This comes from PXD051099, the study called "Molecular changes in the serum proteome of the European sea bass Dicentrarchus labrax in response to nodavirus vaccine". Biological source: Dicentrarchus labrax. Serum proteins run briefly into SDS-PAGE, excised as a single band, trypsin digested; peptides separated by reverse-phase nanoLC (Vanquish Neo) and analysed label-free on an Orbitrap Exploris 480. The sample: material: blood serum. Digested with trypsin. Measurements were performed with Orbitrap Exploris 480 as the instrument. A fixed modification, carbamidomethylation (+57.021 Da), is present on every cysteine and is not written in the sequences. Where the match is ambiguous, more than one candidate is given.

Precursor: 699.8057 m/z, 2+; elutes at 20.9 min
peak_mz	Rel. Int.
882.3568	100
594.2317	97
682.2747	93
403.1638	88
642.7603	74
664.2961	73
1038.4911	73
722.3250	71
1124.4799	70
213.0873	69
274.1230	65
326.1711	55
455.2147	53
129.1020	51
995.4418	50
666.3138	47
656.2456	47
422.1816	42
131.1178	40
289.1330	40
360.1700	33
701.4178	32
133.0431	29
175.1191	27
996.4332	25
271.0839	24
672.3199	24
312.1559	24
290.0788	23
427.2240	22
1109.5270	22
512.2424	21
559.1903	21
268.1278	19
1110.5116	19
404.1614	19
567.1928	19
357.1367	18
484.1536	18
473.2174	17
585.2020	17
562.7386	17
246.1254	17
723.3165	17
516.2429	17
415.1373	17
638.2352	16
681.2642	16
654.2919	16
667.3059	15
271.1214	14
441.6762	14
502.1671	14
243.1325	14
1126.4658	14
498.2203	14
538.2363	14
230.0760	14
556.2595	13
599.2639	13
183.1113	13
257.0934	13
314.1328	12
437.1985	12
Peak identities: 175.12 y1, 422.18 y3, 594.23 y5, 722.33 y6, 882.36 y7, 441.68 y7 2+, 995.44 y8, 498.22 y8 2+, 1124.48 y9, 562.74 y9 2+, 642.76 y10 2+, 274.12 b2, 403.16 b3, 516.24 b4, 246.13 a2, 133.04 imm(C(cam))
Candidates:
* LCELCKGDCSR via the M+1 peak	99%
Calculated mass: 1396.5897 Da
Matched intensity: 38%
Bonds covered: 8 of 10
Order not fixed by the main ion series: G7-D8, C9-S10